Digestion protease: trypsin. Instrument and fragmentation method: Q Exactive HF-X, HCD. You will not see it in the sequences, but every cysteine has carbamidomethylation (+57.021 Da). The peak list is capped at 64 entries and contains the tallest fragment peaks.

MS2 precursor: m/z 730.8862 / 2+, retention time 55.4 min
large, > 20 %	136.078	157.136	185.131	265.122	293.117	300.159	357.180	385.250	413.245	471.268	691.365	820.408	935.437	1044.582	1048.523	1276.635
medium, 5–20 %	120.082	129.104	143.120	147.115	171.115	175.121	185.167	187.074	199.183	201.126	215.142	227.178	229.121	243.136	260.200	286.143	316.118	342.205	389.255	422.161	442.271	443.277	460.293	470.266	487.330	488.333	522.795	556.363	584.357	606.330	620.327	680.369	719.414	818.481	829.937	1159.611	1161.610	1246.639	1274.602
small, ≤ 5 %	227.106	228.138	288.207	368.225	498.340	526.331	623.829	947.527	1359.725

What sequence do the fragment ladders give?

Precursor (2+) at m/z 730.8862: neutral mass 1459.758 Da.

y ladder (C-terminus first), start = water + proton (19.018):
y1 175.121: +156.103 = R
y2 288.207: +113.086 = L/I
y3 389.255: +101.048 = T
y4 460.293: +71.038 = A
y5 620.327: +160.034 = C(+57.02)
y6 691.365: +71.038 = A
y7 820.408: +129.043 = E
y8 935.437: +115.029 = D
y9 1048.523: +113.086 = L/I
y10 1161.610: +113.087 = L/I
y11 1276.635: +115.025 = D
What remains between the final y ion and the whole peptide (MH+)? 184.13 = perhaps A + L/I (order unknown)

b series, read from the N-terminus, starting from a proton (1.007):
b2 185.131: +184.124 = perhaps A + L/I (order unknown)
b3 300.159: +115.028 = D
b4 413.245: +113.086 = L/I
b5 526.331: +113.086 = L/I

That gives <gap 184.124>DLLDEACATLR; these steps do not settle the rest. I and L are not distinguished.

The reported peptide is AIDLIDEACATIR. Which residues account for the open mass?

- AI: calculated 184.121, observed 184.124
The peptide's calculated mass is 1459.734 Da.

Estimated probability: 0.99
Assignments: a2 (157.136), y1 (175.121), b2 (185.131), int LI-CO (199.183), int ID-CO (201.126), int TI (215.142), int LI (227.178), int ID (229.121), y2 (288.207), b3 (300.159), int DEA (316.118), int IDL (342.205), a4 (385.250), y3 (389.255), b4 (413.245), y4 (460.293), b5 (526.331), y5 (620.327), y6 (691.365), y7 (820.408), y8 (935.437), y9 (1048.523), y10 (1161.610), y11 (1276.635)
Apparently also in the isolation window: YEELGELLSDPEVISDTKR, charge 3, m/z 731.71; its peaks: b2 (293.117), b3 (422.161), y5 (606.330), y6 (719.414), y7 (818.481), y8 (947.527), y9 (1044.582), y10 (1159.611), y11 (1246.639), y12 (1359.725)